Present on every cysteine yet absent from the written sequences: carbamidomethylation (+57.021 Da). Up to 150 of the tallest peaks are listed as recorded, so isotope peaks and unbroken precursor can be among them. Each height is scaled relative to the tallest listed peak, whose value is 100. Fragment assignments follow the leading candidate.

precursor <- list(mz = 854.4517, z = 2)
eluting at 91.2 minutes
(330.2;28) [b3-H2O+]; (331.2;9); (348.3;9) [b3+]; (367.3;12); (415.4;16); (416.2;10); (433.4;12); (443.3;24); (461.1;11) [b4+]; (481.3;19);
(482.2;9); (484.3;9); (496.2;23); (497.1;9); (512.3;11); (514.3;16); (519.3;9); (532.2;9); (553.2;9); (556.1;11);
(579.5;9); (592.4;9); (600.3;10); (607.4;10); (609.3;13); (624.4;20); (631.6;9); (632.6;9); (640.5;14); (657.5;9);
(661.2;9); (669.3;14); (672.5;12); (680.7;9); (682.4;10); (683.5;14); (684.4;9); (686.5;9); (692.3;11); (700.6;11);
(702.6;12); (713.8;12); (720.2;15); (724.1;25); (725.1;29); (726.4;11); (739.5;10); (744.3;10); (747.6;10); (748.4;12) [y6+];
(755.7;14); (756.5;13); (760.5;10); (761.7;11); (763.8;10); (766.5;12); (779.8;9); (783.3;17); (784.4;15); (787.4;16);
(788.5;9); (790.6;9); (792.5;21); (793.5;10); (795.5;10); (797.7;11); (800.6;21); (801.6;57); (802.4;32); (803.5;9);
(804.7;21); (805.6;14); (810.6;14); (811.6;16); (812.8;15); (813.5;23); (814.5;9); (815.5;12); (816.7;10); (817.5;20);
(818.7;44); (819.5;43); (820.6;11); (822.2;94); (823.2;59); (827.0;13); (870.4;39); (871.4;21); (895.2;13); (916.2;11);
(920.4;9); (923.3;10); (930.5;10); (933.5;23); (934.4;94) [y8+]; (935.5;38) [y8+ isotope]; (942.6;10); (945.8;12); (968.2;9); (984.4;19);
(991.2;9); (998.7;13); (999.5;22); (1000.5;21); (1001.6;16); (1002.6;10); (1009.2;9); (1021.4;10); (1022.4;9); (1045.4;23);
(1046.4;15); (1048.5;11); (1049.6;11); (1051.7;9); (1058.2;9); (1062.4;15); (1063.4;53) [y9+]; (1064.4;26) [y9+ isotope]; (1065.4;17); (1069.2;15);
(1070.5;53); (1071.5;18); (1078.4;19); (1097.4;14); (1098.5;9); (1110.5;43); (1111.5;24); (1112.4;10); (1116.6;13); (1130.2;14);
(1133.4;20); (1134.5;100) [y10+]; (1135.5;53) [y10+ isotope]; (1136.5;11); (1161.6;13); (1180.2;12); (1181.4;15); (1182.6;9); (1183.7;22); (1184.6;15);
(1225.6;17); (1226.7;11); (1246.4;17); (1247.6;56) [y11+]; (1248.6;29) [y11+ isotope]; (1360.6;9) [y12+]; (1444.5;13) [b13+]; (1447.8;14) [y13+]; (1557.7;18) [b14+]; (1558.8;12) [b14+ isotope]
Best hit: IFSIIAEGEM[Oxidation]HEAIK[Label:2H(4)]
Estimated probability: 0.99
Mods: oxidation on M10 and a SILAC label on K15
Mass error: +2.2 ppm
Cleavages seen: 9 of 14
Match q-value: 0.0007
From protein: Importin-5 (IPO5, O00410)
Position in protein: 1038-1052
Protein's organism: Homo sapiens

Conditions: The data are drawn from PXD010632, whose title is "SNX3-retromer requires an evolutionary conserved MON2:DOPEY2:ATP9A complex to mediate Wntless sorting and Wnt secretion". Sampled organism(s): Homo sapiens. The sample: strain: RPE-1; material: cell lysate; extract: GFP nanotrap immunoprecipitation; silac channels: GFP (light), GFP-SNX3 (medium), GFP-SNX12 (heavy). Cleavage enzyme: trypsin. Peptides were fragmented with CID and the spectra were recorded on LTQ Orbitrap Velos. Fragments were measured at unit resolution, so match them within 0.5 m/z.